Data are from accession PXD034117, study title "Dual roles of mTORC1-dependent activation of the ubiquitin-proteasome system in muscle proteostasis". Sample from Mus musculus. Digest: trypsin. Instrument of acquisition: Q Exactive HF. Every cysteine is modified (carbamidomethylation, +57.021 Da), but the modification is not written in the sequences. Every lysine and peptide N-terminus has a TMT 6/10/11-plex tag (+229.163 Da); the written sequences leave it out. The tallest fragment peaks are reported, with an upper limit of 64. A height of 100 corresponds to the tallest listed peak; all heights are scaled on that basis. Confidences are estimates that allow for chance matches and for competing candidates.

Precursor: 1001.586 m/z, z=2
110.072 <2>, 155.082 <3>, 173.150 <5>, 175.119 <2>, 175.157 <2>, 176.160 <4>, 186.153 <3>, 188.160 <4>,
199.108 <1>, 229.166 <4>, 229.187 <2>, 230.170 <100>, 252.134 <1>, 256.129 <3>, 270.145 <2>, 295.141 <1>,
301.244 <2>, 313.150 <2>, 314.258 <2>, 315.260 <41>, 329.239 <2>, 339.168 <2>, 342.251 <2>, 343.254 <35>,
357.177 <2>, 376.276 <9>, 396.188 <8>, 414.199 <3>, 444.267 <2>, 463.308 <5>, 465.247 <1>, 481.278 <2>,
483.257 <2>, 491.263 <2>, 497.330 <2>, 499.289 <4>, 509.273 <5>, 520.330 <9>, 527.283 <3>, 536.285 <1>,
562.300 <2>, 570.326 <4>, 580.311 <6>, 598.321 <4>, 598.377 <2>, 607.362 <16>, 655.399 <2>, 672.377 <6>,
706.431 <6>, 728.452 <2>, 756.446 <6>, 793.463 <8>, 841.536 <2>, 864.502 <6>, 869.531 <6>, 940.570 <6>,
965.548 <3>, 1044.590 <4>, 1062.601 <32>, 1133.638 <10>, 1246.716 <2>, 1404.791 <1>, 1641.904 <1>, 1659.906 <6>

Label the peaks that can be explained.
| m/z | ion |
|---|---|
| 376.276 | y1 +K |
| 463.308 | y2 +S |
| 520.330 | y3 +G |
| 607.362 | y4 +S |
| 706.431 | y5 +V |
| 793.463 | y6 +S |
| 864.502 | y7 +A |
| 965.548 | y8 +T |
| 1062.601 | y9 +P |
| 1133.638 | y10 +A |
| 1246.716 | y11 +L |
| 1404.791 | y13 +GT |
| 1659.906 | y16 +PGT |
| 343.254 | b1 +I |
| 497.330 | b3 +PG |
| 598.377 | b4 +T |
| 655.399 | b5 +G |
| 756.446 | b6 +T |
| 869.531 | b7 +L |
| 940.570 | b8 +A |
| 1044.590 | y9-H2O |
| 1641.904 | y16-H2O |
| 315.260 | a1 |
| 728.452 | a6 |
| 841.536 | a7 |
| 155.082 | internal PG |
| 199.108 | internal PT |
| 252.134 | internal APT-H2O |
| 256.129 | internal PGT |
| 270.145 | internal APT |
| 313.150 | internal PGTG |
| 357.177 | internal PTAS |
| 414.199 | internal PGTGT |
| 527.283 | internal PGTGTL |
| 230.170 | cleaved tag |

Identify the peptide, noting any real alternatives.
IPGTGTLAPTASVSGSK (confident, 99%)